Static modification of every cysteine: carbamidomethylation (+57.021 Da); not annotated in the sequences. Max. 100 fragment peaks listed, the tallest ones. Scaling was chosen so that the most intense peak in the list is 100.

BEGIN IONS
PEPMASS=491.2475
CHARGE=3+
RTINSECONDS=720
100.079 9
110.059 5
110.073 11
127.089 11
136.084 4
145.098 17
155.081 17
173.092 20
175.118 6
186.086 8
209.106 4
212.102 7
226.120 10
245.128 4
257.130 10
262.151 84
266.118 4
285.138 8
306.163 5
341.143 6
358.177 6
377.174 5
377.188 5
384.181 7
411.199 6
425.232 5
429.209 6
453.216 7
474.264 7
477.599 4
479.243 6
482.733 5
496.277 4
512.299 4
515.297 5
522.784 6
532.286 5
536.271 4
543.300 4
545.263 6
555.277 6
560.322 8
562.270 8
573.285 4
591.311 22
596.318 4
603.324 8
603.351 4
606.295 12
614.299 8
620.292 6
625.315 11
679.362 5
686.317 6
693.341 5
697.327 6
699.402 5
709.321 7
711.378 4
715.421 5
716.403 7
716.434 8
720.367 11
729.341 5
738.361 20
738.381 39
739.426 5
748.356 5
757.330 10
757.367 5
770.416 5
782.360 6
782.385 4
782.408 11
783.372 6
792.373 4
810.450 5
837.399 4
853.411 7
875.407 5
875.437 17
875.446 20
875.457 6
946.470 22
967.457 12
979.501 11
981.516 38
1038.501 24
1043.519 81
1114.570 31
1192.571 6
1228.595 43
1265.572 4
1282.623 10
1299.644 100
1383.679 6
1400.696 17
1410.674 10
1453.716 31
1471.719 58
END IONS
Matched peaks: y1+ +R 175.118, y2+ +S 262.151, y3+ +D 377.174, y5+ +TI 591.311, y6+ +F 738.381, y7+ +H 875.437, y8+ +A 946.470, y9+ +P 1043.519, y10+ +A 1114.570, y11+ +N 1228.595, y12+ +A 1299.644, y13+ +T 1400.696, b2+ +AT 173.092, b4+ +AN 358.177, b5+ +A 429.209, y2-NH3+ 245.128, y6-H2O+ 720.367, y11-NH3++ 606.295, y12-NH3+ 1282.623, y13-NH3+ 1383.679, b2-H2O+ 155.081, b3-H2O+ 226.120, b4-NH3+ 341.143, b5-H2O+ 411.199, b10-H2O++ 482.733, b12-H2O+ 1192.571, a2+ 145.098, internal AN 186.086, imm(H) 110.073
Sequence: ATANAPAHFTIDSR (firm)
Chemical formula: C63H98N20O21 | Monoisotopic mass: 1470.7215 Da | Explained intensity: 51% | Order not shown by the fragments: T10-I11

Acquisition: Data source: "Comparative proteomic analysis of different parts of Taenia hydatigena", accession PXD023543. The sample material stems from Taenia hydatigena. The protease used was trypsin. Instrument: TripleTOF 5600.